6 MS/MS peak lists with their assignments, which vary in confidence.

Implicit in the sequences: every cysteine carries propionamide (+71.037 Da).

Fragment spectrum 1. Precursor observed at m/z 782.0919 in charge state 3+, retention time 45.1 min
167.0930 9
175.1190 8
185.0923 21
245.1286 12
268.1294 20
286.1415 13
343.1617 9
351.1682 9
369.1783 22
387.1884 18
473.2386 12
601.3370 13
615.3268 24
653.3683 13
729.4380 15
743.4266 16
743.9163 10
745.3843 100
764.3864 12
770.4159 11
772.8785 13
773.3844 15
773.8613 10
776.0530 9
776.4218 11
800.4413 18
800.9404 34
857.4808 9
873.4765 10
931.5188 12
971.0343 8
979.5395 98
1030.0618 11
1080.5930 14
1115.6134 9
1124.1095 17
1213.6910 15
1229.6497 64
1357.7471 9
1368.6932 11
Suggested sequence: PSTTPFIDKKPTSAKPSSTTPR
Estimated confidence: 0.99
Mods: none
Error: +4.5 ppm
Protein: Microtubule-associated protein 4 (MAP4, P27816)
Matched peaks: 175.1190: y1 | 185.0923: b2 | 245.1286: internal PF | 268.1294: b3-H2O | 286.1415: b3 | 369.1783: b4-H2O | 387.1884: b4 | 473.2386: internal PFID | 601.3370: internal PFIDK | 615.3268: y12++ | 743.4266: y14++ | 745.3843: y7 | 776.4218: precursor-NH3+++ | 800.4413: b15++ | 800.9404: y15++ | 857.4808: y16++ | 873.4765: y8 | 971.0343: y18-NH3++ | 979.5395: y18++ | 1030.0618: y19++ | 1080.5930: y20++ | 1115.6134: b10 | 1124.1095: y21++ | 1229.6497: y12 | 1357.7471: y13

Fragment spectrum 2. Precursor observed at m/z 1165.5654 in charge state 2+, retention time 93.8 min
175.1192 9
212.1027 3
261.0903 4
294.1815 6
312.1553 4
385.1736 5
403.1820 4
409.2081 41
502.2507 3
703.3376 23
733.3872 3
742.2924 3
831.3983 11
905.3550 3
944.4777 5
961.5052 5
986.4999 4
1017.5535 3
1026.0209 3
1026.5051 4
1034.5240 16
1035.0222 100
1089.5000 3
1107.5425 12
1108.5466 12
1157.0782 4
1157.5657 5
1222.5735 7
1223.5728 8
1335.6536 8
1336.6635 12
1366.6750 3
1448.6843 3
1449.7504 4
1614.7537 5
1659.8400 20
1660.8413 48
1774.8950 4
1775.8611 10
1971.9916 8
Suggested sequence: EMPPVDPN[Deamidated]ILDYIQPSTQDR picked at isotope +1
Estimated confidence: 0.90
Mods: deamidation on N8
Protein: RNA-binding protein 6 (RBM6, P78332)
Matched peaks: 175.1192: y1 | 261.0903: b2 | 294.1815: internal PPV | 312.1553: internal PVD | 409.2081: internal PPVD | 703.3376: y6 | 831.3983: y7 | 944.4777: y8 | 986.4999: y17++ | 1026.0209: y18-H2O++ | 1026.5051: y18-NH3++ | 1035.0222: y18++ | 1107.5425: b10 | 1108.5466: b10 isotope | 1222.5735: b11 | 1223.5728: b11 isotope | 1335.6536: y11 | 1336.6635: y11 isotope | 1660.8413: y14 | 1775.8611: y15 | 1971.9916: y17

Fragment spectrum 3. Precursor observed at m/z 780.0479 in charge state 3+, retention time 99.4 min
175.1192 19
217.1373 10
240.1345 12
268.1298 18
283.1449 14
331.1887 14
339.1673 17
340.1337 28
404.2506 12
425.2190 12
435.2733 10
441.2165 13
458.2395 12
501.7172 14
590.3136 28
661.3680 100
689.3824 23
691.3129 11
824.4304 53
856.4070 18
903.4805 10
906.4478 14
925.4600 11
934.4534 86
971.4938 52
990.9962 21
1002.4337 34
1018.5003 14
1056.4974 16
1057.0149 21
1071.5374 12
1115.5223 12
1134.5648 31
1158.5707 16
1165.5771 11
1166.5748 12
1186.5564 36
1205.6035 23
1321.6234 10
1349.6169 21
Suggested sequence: EPMIGVNQELAYFYPELFR + a sodium ion in place of a proton (+21.982 Da) (site open)
Estimated confidence: 0.90
Protein: Alpha-S1-casein (CSN1S1, P02662)
Matched peaks: 175.1192: y1 | 331.1887: y5++ | 340.1337: b3-H2O | 435.2733: y3 | 661.3680: y5 | 824.4304: y6 | 856.4070: y13++ | 925.4600: y15-H2O++ | 934.4534: y15++ | 971.4938: y7 | 990.9962: y16++ | 1002.4337: b9-H2O | 1115.5223: b10-H2O | 1134.5648: y8 | 1186.5564: b11-H2O | 1205.6035: y9 | 1349.6169: b12-H2O

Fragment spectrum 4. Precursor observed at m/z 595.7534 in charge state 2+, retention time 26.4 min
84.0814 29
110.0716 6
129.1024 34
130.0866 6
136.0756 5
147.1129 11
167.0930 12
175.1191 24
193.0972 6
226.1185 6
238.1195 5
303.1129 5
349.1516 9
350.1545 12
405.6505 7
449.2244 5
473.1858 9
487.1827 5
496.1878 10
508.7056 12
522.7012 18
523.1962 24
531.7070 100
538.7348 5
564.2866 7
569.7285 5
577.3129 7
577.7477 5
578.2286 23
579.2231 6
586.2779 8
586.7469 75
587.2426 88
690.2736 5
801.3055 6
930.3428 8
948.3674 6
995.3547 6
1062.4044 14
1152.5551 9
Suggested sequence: NKEEAAEYAK with a calcium ion in place of two protons (+37.947 Da) (unlocalised)
Estimated confidence: 0.75
Matched peaks: 84.0814: imm. K-NH3 | 129.1024: y1-H2O | 130.0866: y1-NH3 | 136.0756: imm. Y | 147.1129: y1 | 226.1185: b2-NH3 | 405.6505: b7++ | 487.1827: b8++ | 522.7012: b9++ | 538.7348: y9++ | 586.7469: precursor-H2O++ | 587.2426: precursor-NH3++ | 801.3055: y7-H2O | 948.3674: y8

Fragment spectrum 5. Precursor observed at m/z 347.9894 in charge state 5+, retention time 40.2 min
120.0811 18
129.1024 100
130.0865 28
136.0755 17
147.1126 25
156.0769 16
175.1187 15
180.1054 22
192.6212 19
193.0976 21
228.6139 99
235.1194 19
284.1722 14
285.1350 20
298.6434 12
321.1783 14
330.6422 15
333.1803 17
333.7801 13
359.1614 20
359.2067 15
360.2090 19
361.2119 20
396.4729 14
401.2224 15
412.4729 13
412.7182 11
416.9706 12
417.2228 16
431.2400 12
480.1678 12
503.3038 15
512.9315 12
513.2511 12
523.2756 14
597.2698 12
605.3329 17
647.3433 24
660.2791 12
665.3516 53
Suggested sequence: APSRN[Deamidated]GM[Oxidation]VLKPHFHK
Estimated confidence: 0.80
Other candidates: APSRNGM[Oxidation]VLKPHFHK picked at isotope +1 (0.10)
Deamidation and a 13C precursor both add about 1 Da.
Protein: Large ribosomal subunit protein eL13 (RPL13, P26373)
Matched peaks (best match): 120.0811: imm. F | 129.1024: y1-H2O | 130.0865: y1-NH3 | 147.1126: y1 | 284.1722: y2 | 333.1803: y5++ | 333.7801: y14^5 | 431.2400: y3 | 503.3038: y8++ | 523.2756: y13+++ | 605.3329: y10++ | 660.2791: internal PSRN[Deamidated]GM[Oxidation] | 665.3516: y5

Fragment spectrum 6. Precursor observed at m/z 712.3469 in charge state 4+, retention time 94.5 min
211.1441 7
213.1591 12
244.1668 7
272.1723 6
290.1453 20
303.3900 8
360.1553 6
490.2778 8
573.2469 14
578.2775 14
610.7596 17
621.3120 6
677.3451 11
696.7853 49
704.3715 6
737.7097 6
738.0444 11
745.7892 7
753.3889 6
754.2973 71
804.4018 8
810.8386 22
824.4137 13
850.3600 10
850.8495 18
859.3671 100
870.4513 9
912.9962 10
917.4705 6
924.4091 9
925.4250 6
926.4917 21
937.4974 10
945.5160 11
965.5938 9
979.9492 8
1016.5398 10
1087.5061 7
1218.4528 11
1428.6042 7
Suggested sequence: VIFWSALAGAIPLN[Deamidated]GDSEEEANRDDR
Estimated confidence: 0.90
Mods: deamidation on N14
Error: +2.3 ppm
Protein: Large subunit GTPase 1 homolog (LSG1, Q9H089)
Matched peaks: 211.1441: internal IP | 213.1591: b2 | 290.1453: y2 | 573.2469: y15+++ | 610.7596: y10++ | 696.7853: y12++ | 704.3715: b6 | 745.7892: y13-NH3++ | 754.2973: y13++ | 810.8386: y14++ | 850.3600: y15-H2O++ | 850.8495: y15-NH3++ | 859.3671: y15++ | 945.5160: b9

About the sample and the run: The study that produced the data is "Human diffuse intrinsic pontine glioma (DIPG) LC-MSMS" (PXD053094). This one is from Homo sapiens. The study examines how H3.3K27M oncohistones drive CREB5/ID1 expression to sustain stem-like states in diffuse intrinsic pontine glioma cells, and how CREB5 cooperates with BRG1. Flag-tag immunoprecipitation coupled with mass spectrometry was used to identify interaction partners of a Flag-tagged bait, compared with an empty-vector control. Digestion of the proteins employed trypsin. The instrument was Q Exactive HF, and the fragmentation method was HCD.